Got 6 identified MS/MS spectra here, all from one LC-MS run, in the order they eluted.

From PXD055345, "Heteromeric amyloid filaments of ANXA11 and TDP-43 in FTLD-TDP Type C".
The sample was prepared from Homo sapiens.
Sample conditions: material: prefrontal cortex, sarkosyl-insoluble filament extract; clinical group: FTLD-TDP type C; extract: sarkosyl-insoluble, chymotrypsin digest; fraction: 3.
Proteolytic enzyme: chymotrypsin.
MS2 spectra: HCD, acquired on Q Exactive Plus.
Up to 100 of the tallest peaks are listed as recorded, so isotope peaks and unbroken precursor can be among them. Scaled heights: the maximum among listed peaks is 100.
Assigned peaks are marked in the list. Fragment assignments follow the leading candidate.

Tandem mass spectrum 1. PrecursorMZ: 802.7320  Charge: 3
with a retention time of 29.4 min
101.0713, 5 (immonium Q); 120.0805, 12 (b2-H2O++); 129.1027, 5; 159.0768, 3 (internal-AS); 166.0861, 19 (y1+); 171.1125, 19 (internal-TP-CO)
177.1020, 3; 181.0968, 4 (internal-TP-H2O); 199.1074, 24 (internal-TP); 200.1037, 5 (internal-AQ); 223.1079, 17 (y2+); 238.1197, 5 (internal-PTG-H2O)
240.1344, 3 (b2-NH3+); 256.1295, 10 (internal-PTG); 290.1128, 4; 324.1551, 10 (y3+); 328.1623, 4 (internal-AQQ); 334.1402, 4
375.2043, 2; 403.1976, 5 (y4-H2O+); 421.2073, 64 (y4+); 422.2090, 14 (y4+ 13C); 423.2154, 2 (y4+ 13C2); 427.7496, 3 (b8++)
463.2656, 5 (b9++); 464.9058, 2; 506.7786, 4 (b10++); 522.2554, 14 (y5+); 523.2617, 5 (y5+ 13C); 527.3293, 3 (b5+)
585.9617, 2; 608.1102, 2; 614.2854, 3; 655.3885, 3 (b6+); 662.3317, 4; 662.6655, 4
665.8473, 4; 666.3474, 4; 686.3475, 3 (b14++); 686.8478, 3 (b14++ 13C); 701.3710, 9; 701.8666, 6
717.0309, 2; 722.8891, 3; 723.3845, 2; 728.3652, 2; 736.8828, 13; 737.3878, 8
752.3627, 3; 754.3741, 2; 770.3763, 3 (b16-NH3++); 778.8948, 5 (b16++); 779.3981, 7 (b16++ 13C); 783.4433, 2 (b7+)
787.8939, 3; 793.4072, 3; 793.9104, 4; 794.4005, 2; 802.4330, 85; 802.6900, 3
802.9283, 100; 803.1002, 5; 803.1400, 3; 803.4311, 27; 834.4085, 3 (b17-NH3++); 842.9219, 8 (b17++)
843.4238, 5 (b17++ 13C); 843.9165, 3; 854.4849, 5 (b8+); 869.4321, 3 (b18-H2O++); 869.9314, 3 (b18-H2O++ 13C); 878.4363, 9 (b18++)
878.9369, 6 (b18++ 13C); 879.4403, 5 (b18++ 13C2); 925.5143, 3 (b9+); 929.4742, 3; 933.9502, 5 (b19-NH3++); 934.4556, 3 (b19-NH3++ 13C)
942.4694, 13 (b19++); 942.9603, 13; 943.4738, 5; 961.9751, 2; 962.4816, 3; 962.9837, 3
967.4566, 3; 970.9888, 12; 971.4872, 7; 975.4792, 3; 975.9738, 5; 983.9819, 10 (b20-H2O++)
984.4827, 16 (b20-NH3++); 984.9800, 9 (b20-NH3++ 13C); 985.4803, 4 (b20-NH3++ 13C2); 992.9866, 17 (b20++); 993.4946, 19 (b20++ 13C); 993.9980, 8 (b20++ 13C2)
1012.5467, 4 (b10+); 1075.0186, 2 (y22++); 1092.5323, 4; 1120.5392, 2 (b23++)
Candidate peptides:
#1 KQKAAQQAASSSGQGQQAQTPTGF as its M+1 isotope	0.99
Formula: C99H161N33O37; Matched intensity: 53%

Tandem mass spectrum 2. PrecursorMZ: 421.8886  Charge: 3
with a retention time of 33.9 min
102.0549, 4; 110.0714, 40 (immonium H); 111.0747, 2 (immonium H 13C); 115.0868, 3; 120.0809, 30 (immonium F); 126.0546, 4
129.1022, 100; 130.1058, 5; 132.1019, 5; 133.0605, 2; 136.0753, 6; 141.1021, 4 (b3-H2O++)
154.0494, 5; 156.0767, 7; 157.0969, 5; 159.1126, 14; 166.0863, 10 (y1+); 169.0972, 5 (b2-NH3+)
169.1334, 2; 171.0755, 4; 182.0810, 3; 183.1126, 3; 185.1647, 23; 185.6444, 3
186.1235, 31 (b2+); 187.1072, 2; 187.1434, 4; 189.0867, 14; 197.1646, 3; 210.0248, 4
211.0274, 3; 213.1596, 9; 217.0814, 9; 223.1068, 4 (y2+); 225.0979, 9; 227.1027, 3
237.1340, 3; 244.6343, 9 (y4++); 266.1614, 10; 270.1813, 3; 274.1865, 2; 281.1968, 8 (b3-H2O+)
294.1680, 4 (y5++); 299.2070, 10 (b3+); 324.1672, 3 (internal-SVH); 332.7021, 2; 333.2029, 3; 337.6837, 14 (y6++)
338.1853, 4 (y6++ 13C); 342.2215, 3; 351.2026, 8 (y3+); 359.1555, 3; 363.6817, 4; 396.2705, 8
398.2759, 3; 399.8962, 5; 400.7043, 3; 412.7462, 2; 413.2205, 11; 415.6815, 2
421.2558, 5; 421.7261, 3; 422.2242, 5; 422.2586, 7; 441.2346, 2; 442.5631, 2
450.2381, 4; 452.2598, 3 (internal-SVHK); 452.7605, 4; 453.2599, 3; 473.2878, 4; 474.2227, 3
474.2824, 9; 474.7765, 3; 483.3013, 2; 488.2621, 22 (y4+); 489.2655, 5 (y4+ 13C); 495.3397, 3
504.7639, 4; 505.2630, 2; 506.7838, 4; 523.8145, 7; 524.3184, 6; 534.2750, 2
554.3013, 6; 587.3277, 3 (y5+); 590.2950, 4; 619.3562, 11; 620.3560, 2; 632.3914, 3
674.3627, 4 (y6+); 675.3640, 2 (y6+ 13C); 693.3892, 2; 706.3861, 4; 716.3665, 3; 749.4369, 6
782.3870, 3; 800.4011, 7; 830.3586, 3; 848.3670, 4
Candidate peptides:
#1 GKIAGC[Carbamidomethyl]SVHKGF as its M+3 isotope	0.90
Formula: C55H89N17O15S; Matched intensity: 32%

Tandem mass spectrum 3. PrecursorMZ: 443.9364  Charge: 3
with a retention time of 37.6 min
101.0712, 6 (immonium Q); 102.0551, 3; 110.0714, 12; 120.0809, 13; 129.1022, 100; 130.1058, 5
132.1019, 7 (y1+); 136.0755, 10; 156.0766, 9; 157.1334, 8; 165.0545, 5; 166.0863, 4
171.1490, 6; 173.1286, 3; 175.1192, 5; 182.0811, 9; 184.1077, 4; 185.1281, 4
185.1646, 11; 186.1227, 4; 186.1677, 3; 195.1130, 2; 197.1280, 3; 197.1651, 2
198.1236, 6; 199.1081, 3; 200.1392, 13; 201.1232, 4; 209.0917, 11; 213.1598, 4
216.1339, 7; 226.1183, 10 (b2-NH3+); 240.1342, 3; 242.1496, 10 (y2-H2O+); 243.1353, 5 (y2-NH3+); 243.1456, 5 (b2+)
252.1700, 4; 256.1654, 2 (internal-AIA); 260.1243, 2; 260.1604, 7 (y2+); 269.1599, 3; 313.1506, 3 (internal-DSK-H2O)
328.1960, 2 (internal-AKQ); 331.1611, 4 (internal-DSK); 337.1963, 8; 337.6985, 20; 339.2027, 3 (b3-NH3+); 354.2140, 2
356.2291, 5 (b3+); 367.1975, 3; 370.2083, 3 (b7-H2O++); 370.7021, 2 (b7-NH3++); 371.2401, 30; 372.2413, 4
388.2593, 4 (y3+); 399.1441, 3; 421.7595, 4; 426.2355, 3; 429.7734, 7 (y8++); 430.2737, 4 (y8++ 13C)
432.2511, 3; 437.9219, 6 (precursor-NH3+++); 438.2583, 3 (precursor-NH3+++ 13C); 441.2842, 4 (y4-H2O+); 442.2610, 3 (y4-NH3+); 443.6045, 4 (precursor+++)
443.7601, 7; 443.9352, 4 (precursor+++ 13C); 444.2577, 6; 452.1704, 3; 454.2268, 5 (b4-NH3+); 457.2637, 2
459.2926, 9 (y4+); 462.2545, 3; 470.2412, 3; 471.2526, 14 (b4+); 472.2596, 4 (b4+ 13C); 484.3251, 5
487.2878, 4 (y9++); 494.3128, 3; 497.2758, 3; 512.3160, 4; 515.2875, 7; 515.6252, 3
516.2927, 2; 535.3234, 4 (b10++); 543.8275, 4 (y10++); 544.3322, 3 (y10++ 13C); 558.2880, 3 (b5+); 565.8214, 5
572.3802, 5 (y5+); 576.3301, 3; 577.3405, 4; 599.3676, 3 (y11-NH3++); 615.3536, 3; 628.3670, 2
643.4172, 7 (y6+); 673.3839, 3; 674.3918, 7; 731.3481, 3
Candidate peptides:
#1 NKLDSKAIAKQL as its M+1 isotope	0.98
Formula: C58H105N17O18; Matched intensity: 28%

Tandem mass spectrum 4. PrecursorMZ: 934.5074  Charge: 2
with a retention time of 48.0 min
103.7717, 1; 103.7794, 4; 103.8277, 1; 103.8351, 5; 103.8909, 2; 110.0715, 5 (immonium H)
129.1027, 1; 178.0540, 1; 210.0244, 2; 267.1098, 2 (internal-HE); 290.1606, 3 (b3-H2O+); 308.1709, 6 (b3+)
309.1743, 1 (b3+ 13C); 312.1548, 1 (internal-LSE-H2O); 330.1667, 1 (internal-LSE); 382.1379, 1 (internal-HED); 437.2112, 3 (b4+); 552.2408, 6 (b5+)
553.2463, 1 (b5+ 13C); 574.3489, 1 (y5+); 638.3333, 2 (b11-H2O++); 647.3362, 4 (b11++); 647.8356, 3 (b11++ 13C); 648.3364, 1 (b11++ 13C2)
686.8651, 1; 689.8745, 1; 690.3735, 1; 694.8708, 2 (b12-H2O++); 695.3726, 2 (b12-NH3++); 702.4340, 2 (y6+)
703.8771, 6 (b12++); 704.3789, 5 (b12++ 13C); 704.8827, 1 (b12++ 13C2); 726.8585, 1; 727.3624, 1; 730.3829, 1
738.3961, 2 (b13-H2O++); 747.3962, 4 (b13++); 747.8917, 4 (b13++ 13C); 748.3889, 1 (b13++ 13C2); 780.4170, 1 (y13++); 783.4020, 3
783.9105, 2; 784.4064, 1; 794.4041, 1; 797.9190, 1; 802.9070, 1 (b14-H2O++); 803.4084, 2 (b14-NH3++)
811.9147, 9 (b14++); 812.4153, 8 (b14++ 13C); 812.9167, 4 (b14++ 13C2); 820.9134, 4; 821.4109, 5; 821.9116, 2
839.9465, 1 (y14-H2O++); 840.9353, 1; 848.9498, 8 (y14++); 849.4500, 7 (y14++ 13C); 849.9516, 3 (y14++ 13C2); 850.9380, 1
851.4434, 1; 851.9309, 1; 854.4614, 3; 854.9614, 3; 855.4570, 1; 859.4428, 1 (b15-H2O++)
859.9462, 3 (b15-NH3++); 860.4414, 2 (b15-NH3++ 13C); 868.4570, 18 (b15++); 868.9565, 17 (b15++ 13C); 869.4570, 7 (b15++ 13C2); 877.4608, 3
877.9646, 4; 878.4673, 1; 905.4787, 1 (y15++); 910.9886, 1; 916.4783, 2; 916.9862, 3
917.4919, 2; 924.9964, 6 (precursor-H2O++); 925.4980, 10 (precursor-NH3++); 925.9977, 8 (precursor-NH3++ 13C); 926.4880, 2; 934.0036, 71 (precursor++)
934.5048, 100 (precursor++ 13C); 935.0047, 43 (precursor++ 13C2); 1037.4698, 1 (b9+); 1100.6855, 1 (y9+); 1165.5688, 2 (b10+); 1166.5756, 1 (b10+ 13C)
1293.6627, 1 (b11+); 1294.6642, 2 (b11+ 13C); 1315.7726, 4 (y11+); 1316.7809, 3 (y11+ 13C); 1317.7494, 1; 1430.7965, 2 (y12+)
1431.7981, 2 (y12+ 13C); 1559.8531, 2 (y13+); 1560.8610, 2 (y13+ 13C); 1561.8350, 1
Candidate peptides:
#1 GIHEDSQNRKKLSELL as its M+1 isotope	0.99
Formula: C79H135N25O27; Matched intensity: 85%

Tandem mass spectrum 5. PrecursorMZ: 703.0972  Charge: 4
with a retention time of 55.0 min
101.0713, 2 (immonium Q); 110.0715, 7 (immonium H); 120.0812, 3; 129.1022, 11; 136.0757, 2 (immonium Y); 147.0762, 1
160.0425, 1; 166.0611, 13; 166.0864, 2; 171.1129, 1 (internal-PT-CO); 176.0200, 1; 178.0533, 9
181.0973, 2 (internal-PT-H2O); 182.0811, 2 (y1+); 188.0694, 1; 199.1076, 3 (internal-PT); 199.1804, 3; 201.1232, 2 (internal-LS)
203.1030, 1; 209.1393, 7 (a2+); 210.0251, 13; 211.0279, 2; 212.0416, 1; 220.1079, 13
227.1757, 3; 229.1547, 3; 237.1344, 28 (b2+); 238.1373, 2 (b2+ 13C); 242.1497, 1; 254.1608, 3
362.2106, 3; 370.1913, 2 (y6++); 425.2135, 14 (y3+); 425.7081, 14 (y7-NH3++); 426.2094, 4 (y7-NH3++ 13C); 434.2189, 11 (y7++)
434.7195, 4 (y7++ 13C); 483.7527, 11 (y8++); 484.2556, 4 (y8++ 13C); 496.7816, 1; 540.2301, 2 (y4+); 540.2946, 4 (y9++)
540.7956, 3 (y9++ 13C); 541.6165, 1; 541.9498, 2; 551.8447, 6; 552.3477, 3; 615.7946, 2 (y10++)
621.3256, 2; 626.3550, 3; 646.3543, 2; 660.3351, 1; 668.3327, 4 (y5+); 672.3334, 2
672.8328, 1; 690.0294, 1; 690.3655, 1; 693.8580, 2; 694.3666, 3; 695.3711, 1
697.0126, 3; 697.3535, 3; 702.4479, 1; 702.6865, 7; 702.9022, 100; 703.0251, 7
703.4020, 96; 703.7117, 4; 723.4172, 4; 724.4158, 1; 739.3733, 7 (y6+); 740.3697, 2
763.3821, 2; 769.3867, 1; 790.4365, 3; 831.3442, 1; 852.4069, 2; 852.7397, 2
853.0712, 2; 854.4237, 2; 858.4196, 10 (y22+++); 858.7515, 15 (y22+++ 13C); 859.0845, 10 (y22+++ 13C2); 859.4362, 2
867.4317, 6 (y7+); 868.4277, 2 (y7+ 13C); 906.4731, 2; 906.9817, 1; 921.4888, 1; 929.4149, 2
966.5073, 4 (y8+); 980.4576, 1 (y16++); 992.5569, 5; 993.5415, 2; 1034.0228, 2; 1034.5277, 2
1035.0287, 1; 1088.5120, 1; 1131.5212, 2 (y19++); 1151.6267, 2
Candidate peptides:
#1 VHPTLSSKEKEIDDC[Trioxidation]LVQAKDRSY	0.90
Formula: C118H193N33O44S; Matched intensity: 33%

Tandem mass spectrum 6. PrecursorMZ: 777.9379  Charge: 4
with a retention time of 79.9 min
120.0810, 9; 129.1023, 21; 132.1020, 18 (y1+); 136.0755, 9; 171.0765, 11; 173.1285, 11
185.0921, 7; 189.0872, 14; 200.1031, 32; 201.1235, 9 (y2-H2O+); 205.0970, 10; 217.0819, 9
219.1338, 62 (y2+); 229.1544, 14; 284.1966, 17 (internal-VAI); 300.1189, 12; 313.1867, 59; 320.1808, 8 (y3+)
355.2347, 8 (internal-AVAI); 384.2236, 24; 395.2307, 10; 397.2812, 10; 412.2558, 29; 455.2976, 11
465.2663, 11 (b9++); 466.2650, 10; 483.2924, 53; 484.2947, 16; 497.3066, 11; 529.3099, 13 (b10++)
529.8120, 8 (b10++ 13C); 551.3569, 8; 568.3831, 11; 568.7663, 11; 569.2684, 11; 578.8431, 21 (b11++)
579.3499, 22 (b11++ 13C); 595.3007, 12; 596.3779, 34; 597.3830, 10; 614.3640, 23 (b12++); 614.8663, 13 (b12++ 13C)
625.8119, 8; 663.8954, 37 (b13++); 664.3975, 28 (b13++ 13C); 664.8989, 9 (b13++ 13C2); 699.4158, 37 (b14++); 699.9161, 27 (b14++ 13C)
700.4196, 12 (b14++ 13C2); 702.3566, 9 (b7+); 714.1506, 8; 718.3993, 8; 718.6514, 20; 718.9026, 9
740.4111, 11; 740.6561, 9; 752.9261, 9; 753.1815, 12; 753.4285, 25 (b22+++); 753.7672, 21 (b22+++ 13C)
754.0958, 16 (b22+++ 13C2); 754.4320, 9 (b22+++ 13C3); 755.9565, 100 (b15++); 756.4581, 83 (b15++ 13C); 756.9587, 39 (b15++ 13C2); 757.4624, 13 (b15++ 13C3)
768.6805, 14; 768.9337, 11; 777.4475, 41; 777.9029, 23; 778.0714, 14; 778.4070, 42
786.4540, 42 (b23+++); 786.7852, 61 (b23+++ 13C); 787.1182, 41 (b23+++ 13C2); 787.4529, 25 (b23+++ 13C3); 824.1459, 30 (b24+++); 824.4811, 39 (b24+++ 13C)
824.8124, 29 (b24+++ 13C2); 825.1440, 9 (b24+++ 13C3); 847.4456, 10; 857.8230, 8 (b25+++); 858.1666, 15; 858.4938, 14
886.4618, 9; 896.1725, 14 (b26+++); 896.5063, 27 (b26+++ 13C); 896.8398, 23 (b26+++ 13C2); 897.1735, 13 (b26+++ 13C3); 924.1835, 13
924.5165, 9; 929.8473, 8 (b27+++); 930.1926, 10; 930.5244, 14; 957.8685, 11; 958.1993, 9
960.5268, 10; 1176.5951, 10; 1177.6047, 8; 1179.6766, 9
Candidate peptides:
#1 GGKRTSDKVKVAVAIPNRPPDAVLTDTTSL as its M+2 isotope	0.99
Formula: C134H232N40O44; Matched intensity: 55%